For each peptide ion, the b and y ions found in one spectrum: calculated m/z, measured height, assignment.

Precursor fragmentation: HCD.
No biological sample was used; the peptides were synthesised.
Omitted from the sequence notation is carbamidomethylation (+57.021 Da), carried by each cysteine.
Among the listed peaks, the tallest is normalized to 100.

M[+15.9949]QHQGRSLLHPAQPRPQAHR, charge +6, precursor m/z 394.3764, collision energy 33
(156.593 3)[y2++]  (175.119 35)[y1]
(192.111 1)[y3++]  (276.101 4)[b2]
(304.667 3)[y5++]  (312.178 13)[y2]
(377.674 4)[b6++]  (382.717 7)[y6++]
(383.215 10)[y3]  (386.548 30)[y10+++]
(421.190 10)[b7++]  (431.244 83)[y7++]
(477.732 15)[b8++]  (495.273 45)[y8++]
(511.274 5)[y4]  (530.792 100)[y9++]
(534.274 12)[b9++]  (579.318 39)[y10++]
(608.326 18)[y5]  (954.457 4)[b8]

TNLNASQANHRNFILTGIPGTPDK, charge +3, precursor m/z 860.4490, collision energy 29
(147.113 14)[y1]  (216.098 86)[b2]
(329.182 22)[b3]  (359.193 73)[y3]
(614.314 100)[y6]  (727.398 13)[y7]
(729.353 10)[b7]  (734.856 26)[b13++]
(784.420 12)[y8]  (791.398 35)[b14++]
(833.457 22)[y15++]  (847.940 21)[b15++]
(885.468 21)[y9]  (890.479 21)[y16++]
(898.464 11)[b16++]  (925.997 16)[y17++]
(926.974 37)[b17++]  (983.516 42)[b18++]
(998.552 14)[y10]  (1033.542 48)[y19++]
(1069.061 46)[y20++]  (1126.083 48)[y21++]
(1182.625 16)[y22++]

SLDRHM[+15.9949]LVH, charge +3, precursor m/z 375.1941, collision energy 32
(156.077 100)[y1]  (201.123 3)[b2]
(255.145 9)[y2]  (305.159 5)[b5++]
(368.229 4)[y3]  (378.677 5)[b6++]
(404.716 2)[y6++]  (462.229 10)[y7++]
(515.265 2)[y4]  (518.771 2)[y8++]
(609.310 5)[b5]  (652.324 2)[y5]

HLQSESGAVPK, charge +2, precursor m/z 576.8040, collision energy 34
(147.113 14)[y1]  (244.166 100)[y2]
(251.150 36)[b2]  (343.234 5)[y3]
(370.172 3)[b7++]  (379.209 6)[b3]
(405.691 3)[b8++]  (466.241 3)[b4]
(558.325 3)[y6]  (595.283 5)[b5]
(682.315 4)[b6]  (687.367 2)[y7]
(739.337 11)[b7]  (774.399 7)[y8]
(810.374 48)[b8]  (902.458 19)[y9]
(909.442 45)[b9]  (1015.542 11)[y10]